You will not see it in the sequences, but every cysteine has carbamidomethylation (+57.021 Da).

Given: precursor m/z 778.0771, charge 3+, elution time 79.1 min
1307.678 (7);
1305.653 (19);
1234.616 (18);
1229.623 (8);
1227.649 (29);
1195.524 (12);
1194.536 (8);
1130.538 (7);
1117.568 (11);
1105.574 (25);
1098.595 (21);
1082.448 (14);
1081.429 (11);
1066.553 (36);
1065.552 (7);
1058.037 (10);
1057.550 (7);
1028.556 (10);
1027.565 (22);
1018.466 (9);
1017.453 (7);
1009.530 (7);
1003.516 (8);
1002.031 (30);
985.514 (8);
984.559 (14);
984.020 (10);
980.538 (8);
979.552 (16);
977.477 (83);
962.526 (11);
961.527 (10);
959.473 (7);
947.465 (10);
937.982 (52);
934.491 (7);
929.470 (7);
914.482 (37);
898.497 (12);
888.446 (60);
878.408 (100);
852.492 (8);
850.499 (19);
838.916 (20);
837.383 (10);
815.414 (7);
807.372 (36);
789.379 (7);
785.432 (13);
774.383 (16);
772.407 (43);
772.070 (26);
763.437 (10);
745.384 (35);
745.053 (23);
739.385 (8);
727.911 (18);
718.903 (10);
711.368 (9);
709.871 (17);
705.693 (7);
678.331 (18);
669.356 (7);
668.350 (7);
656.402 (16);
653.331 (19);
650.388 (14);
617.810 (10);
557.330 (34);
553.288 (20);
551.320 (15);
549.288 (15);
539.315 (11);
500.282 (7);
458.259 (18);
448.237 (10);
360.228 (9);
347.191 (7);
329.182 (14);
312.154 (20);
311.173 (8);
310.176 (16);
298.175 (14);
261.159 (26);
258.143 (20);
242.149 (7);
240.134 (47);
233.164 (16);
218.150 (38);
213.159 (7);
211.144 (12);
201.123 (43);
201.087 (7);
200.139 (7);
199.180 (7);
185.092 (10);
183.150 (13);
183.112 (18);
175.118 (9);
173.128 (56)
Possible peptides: {"VTEKVVEEIAEKVAEETTEAK": "99%"}
PTMs: none; Share of listed intensity explained: 72%; From protein: Enolase-phosphatase E1 (A0A7M7Q3N3); Residues: 457-477; Precursor neutral mass: 2331.209 Da
Assigned peaks:
y2	218.150
y3	347.191
y4	448.237
y5	549.288
y6	678.331
y7	807.372
y8	878.408
y9	977.477
y10	1105.574
y10(2+)	553.288
y11	1234.616
y11(2+)	617.810
y12	1305.653
y12(2+)	653.331
y13(2+)	709.871
y14(2+)	774.383
y15(2+)	838.916
y16(2+)	888.446
y17(2+)	937.982
y18(2+)	1002.031
y19(2+)	1066.553
y19(3+)	711.368
y20(3+)	745.053
b2	201.123
b4	458.259
b5	557.330
b6	656.402
b7	785.432
b8	914.482
b9	1027.565
b10	1098.595
b11	1227.649
b13(2+)	727.911
b19(2+)	1058.037
y2-18	200.139
y3-18	329.182
y9-18	959.473
y17-17(2+)	929.470
y19-18(2+)	1057.550
b2-18	183.112
b3-18	312.154
b5-18	539.315
b13-18(2+)	718.903
b17-17(2+)	934.491
a2	173.128
prec-18(3+)	772.070
prec-17(3+)	772.407
int AE	201.087
int EK-18	240.134
int EK	258.143
y20(3+) iso1	745.384

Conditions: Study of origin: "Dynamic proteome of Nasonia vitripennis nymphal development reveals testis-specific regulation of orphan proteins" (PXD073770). Source species: Nasonia vitripennis. The protease here was trypsin. The instrument was Q Exactive HF.